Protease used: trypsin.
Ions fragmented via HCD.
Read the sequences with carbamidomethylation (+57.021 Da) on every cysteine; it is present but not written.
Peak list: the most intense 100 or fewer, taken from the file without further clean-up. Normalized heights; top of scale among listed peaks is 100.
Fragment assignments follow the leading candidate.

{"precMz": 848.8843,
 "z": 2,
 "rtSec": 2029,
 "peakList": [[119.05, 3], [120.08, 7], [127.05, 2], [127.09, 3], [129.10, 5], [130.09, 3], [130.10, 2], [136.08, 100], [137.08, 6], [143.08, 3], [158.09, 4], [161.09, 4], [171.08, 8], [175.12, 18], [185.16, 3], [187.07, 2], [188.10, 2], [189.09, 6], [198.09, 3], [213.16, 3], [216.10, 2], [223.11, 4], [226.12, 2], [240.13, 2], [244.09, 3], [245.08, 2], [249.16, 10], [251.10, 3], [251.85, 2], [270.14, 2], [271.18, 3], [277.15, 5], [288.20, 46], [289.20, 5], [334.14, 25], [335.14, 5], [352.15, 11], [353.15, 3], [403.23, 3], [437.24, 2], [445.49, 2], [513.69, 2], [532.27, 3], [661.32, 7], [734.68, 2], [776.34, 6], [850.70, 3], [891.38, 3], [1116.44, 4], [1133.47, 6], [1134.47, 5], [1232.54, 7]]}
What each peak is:
- y1 +R, 175.12
- y2 +L, 288.20
- y3 +D, 403.23
- y4 +E, 532.27
- y5 +E, 661.32
- y6 +D, 776.34
- y7 +D, 891.38
- y9 +NQ, 1133.47
- y10 +V, 1232.54
- b2 +TS, 189.09
- b3 +Y, 352.15
- y1-NH3, 158.09
- y2-NH3, 271.18
- y9-NH3, 1116.44
- b2-H2O, 171.08
- b3-H2O, 334.14
- a2, 161.09
- LV-CO internal, 185.16
- LV internal, 213.16
- QD-CO internal, 216.10
- SY-CO internal, 223.11
- QD internal, 244.09
- DE internal, 245.08
- YL-CO internal, 249.16
- SY internal, 251.10
- YL internal, 277.15
- Y immonium, 136.08
- Y immonium isotope, 137.08
- y2 isotope, 289.20
- b3-H2O isotope, 335.14
- b3 isotope, 353.15
- y9 isotope, 1134.47
Ranking:
1) TSYLVNQDDEEDLR (0.99)
Elemental formula: C70H109N19O30; Monoisotopic mass: 1695.7588 Da; Precursor mass error: -2.8 ppm; Explained intensity: 85%; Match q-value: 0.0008; Peptide ends: one end was not made by the enzyme; Residues whose order the peaks leave open: T1-S2, N6-Q7